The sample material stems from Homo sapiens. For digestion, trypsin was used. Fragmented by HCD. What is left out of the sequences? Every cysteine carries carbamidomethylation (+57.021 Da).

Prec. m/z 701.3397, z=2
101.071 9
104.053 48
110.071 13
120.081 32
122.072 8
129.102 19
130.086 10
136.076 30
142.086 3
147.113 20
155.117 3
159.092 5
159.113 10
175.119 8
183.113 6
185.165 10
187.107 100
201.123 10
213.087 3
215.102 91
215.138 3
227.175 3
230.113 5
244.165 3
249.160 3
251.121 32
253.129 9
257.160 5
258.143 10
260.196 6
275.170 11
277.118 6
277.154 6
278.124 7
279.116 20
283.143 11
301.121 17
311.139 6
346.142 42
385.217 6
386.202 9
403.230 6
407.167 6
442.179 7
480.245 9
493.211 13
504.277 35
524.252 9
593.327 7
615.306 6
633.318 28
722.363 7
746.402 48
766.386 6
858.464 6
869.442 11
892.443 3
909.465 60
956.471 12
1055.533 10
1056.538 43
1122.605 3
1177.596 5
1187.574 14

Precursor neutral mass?
1400.665 Da [(m/z − 1.00728) × 2].

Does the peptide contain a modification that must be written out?
No reportable modification.

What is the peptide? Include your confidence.
DVMFYLETQQK, secure

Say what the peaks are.
147.113 y1 | 275.170 y2 | 403.230 y3 | 504.277 y4 | 633.318 y5 | 746.402 y6 | 909.465 y7 | 1056.538 y8 | 1187.574 y9 | 215.102 b2 | 346.142 b3 | 493.211 b4 | 129.102 y1-H2O | 130.086 y1-NH3 | 257.160 y2-H2O | 258.143 y2-NH3 | 385.217 y3-H2O | 386.202 y3-NH3 | 615.306 y5-H2O | 892.443 y7-NH3 | 187.107 a2 | 230.113 internal TQ | 249.160 internal YL-CO | 251.121 internal MF-CO | 277.154 internal YL | 279.116 internal MF | 283.143 internal FY-CO | 311.139 internal FY | 442.179 internal MFY | 101.071 imm(Q) | 104.053 imm(M) | 120.081 imm(F) | 136.076 imm(Y)

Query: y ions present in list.
y1, y2, y3, y4, y5, y6, y7, y8 and y9.

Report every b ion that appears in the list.
b2, b3 and b4.

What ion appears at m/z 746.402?
For m/z 746.402, the assignment is y6: the last 6 residues (LETQQK), charge 1+.

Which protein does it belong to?
BRCA1-associated protein (BRAP, Q7Z569), residues 535 to 545.